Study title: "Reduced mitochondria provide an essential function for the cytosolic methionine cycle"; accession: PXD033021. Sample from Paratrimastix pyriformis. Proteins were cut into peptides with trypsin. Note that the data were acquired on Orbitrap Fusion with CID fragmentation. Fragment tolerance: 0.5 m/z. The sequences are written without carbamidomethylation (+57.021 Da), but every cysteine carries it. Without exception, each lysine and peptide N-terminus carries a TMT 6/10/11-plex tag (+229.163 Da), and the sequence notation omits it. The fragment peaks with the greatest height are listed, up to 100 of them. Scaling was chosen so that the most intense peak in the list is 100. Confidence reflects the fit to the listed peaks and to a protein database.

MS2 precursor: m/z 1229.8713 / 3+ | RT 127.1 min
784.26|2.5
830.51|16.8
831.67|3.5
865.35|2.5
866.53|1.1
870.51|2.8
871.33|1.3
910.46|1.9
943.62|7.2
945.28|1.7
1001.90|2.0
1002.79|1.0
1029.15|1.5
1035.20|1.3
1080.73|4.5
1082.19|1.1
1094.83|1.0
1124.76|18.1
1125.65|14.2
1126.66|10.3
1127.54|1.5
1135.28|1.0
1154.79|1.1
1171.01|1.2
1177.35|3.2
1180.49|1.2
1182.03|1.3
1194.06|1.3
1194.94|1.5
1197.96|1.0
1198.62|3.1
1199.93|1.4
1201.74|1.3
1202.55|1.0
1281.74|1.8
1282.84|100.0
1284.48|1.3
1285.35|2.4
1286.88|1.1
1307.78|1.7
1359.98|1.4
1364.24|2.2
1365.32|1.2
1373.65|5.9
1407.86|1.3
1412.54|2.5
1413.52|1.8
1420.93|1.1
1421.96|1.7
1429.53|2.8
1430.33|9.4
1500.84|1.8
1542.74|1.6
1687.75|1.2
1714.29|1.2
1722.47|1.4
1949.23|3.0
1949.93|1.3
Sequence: FNVCDCTPYNADFDGDEMNLHLPQTEEAR
How sure: 90%
Runners-up: nothing close
Modifications: only the fixed ones
Calculated monoisotopic mass: 3686.5915 Da
Share of listed intensity explained: 15%
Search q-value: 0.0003
Protein: DNA-directed RNA polymerase subunit (PAPYR_1199, A0ABQ8UWU1)
Position in protein: 477-505
Species: Paratrimastix pyriformis
Order not shown by the fragments: F1-D5, C6-D12, F13-D14, G15-L20, P23-R29
Assignments: 830.51: y7, 943.62: y8, 1080.73: y9, 870.51: y15^2, 1001.90: y17^2, 1412.54: y24^2, 1364.24: b21-H2O^2, 831.67: y7 M+1